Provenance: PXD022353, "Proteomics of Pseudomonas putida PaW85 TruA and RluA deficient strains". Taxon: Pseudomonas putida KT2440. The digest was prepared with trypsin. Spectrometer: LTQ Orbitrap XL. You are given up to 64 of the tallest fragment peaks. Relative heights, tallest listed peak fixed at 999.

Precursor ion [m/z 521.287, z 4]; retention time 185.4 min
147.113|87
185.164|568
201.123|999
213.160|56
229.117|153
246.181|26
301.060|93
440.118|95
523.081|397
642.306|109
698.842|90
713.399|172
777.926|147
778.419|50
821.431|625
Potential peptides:
* LVDLSESAHIERELMLVK: very likely
Mods: none
Molecular formula: C91H156N24O29S
Calculated monoisotopic mass: 2081.1191 Da
Matched intensity: 77%
Bonds covered: 6 of 17
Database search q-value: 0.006
From protein: Acetolactate synthase small subunit (ilvH, Q88DY9)
Position in protein: 73-90
Order not fixed by the main ion series: L1-V2, D3-L4, S7-L16
Matched peaks: y_1 147.113 | a_2 185.164 | int. LS 201.123 | b_2 213.160 | int. DL 229.117 | y_2 246.181 | y_12++ 713.399 | y_13++ 777.926 | y_14++ 821.431